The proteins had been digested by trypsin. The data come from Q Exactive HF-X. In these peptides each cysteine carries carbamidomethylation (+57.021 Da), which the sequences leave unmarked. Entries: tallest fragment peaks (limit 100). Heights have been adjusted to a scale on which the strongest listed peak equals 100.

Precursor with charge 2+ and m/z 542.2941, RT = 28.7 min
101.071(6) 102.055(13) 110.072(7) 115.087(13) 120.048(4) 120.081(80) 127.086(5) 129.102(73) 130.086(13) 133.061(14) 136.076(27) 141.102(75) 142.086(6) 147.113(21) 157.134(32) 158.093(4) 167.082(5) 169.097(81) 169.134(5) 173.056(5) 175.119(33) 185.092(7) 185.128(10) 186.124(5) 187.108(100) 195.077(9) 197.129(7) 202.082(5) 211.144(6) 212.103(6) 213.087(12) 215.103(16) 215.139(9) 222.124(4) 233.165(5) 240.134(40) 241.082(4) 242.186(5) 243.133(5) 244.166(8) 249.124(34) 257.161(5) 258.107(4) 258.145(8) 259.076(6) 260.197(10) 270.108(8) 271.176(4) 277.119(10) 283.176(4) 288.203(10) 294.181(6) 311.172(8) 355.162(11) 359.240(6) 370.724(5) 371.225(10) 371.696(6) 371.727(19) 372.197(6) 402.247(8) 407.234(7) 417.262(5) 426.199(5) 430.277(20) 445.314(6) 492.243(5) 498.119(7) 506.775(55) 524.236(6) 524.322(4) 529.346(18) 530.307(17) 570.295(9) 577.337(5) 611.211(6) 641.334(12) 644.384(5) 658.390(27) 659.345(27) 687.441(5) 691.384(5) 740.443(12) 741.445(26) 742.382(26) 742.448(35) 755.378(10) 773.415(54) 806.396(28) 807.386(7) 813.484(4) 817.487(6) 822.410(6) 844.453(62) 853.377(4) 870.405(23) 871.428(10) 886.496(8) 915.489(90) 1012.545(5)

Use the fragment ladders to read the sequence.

The precursor's neutral mass is 1082.574 Da, given m/z 542.2941 and charge 2+.

y ladder from the C-terminus, baseline water + proton = 19.018:
y1 175.119: +156.101 = R
y2 288.203: +113.084 = L/I
y3 359.240: +71.037 = A
y4 430.277: +71.037 = A
y5 529.346: +99.069 = V
y6 658.390: +129.044 = E
y7 773.415: +115.025 = D
y8 844.453: +71.038 = A
y9 915.489: +71.036 = A
y10 1012.545: +97.056 = P
Final y -> MH+: 71.04 = A

b series, N-terminal residue first, counted from a proton (1.007):
b2 169.097: +168.090 = a gap that could be A + P
b3 240.134: +71.037 = A
b4 311.172: +71.038 = A
b5 426.199: +115.027 = D

The peptide comes out as APAADEVAALR, calculated mass 1082.572 Da. The mass differences alone cannot distinguish L from I.

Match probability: 99%
Assigned peaks: 175.119 -> y1 +R; 288.203 -> y2 +L; 359.240 -> y3 +A; 430.277 -> y4 +A; 529.346 -> y5 +V; 658.390 -> y6 +E; 773.415 -> y7 +D; 844.453 -> y8 +A; 915.489 -> y9 +A; 1012.545 -> y10 +P; 506.775 -> y10^2; 169.097 -> b2 +AP; 240.134 -> b3 +A; 311.172 -> b4 +A; 426.199 -> b5 +D; 158.093 -> y1-NH3; 271.176 -> y2-NH3; 222.124 -> b3-H2O; 141.102 -> a2; 283.176 -> a4; 258.107 -> internal AAD; 355.162 -> internal PAAD; 102.055 -> E immonium
Looks chimeric with: DVDNAYM(ox)IK [z=2] - 147.113 -> y1; 215.103 -> b2; 260.197 -> y2; 407.234 -> y3; 570.295 -> y4; 641.334 -> y5; 755.378 -> y6; 870.405 -> y7